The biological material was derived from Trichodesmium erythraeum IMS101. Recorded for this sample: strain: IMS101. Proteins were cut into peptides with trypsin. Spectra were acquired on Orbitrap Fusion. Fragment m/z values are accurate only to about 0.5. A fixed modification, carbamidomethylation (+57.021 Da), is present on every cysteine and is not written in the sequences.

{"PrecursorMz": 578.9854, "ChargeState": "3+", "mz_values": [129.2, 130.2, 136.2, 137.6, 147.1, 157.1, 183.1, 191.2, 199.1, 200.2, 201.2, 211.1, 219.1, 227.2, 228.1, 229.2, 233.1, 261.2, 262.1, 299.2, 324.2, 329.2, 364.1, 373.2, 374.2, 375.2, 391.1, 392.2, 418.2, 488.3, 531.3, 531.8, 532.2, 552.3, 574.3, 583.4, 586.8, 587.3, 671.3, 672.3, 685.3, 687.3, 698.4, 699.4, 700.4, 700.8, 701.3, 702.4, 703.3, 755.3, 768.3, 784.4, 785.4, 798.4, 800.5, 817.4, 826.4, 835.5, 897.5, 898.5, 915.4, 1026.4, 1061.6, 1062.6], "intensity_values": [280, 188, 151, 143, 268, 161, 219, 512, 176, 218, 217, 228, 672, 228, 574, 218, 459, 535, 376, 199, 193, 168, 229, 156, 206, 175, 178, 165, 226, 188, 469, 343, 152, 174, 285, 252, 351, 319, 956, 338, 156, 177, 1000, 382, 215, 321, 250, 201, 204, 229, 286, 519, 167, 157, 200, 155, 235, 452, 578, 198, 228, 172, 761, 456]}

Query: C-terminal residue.
K (lysine).

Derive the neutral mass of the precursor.
Neutral mass: 1733.934 Da; formula: (m/z − 1.00728) × 3.

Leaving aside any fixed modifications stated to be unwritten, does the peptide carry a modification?
Modifications to report: none.

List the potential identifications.
1. FAVQVEPEHPILIDK: very high, 99%

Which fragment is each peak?
698.4 y6+, 1061.6 y9+, 219.1 b2+, 191.2 a2+, 531.3 y9++, 1062.6 y9+ M+1, 835.5 y7+, 699.4 y6+ M+1, 262.1 y2+, 147.1 y1+, 583.4 y5-H2O+, 418.2 y7++ or a4+, 488.3 y4+, 375.2 y3+, 817.4 y7-H2O+

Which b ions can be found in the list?
b2.

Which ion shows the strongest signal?
At m/z 698.4 the ion is y6+, which denotes the last 6 residues (PILIDK), charge 1+.